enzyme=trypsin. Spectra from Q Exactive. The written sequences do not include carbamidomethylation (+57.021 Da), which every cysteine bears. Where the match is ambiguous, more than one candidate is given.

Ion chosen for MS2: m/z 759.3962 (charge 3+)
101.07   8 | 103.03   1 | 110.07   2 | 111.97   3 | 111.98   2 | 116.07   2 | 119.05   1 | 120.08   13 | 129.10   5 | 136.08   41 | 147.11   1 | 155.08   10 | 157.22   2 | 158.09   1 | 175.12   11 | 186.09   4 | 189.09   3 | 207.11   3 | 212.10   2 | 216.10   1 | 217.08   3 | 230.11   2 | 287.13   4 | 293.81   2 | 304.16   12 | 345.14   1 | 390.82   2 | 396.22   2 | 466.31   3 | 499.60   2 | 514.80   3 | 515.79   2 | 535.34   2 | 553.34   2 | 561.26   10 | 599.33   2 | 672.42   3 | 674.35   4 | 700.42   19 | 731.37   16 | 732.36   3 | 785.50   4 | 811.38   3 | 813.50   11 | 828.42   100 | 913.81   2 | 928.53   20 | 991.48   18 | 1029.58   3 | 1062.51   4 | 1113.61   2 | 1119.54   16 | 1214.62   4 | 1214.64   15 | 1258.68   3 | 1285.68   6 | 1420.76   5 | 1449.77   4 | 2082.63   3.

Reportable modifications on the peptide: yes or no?
No modifications to list.

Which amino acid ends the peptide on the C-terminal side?
Arginine, R.

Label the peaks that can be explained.
immonium Q 101.07
immonium F 120.08
immonium Y 136.08
internal PG 155.08
y1-17 158.09
y1 175.12
internal QG 186.09
internal DT-28 189.09
internal TQ-18 212.10
internal DT 217.08
internal TQ 230.11
y2-17 287.13
y2 304.16
internal DTQ 345.14
internal PGLGA 396.22
b4 466.31
b5-18 535.34
b5 553.34
y5 561.26
b11-17^2 599.33
a6 672.42
y6 674.35
b6 700.42
y7 731.37
a7 785.50
y8-17 811.38
b7 813.50
y8 828.42
b8 928.53
y9 991.48
b9 1029.58
y10 1062.51
y11 1119.54
b11 1214.64
b12 1285.68

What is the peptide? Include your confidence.
- RPIVSFIDTQGAYPGLGAEER - very high

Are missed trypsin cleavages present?
No.

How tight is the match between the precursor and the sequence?
Error in ppm: +3.1 (calculated m/z 759.3938).

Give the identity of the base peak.
The peak at m/z 828.42 belongs to y8, i.e. the last 8 residues (PGLGAEER), charge 1+.

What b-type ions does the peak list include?
b4, b5, b6, b7, b8, b9, b11 and b12.